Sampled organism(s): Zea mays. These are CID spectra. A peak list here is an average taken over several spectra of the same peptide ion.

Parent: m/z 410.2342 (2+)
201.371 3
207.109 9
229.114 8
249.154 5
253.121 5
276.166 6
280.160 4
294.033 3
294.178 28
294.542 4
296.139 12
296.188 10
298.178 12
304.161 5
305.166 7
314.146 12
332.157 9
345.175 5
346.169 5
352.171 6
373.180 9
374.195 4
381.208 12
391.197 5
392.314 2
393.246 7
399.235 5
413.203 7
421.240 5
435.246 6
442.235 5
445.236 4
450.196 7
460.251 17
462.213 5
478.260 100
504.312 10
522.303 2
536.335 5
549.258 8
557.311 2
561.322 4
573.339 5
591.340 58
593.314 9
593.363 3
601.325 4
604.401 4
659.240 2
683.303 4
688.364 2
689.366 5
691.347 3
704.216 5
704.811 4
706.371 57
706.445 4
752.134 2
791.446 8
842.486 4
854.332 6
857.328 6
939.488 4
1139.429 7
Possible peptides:
- LDLPSFK: high, 99%
PTMs: none
Chemical formula: C39H62N8O11
Calculated mass: 818.4538 Da
Matched intensity: 56%
Backbone bonds with an ion: 5 of 6
Residues the ladder does not order: F6-K7
What each peak is: {"y(2)": 294.18, "y(3)": 381.21, "y(4)": 478.26, "y(5)": 591.34, "y(6)": 706.37, "b(2)": 229.11, "y(2)-H2O": 276.17, "y(4)-H2O": 460.25, "y(5)-H2O": 573.34, "y(6)-H2O": 688.36, "y(6)-NH3++": 345.18, "b(4)-H2O": 421.24, "internal-PSF-H2O": 314.15, "internal-PSF": 332.16, "internal-DLPS": 413.20, "internal-LPSF": 445.24}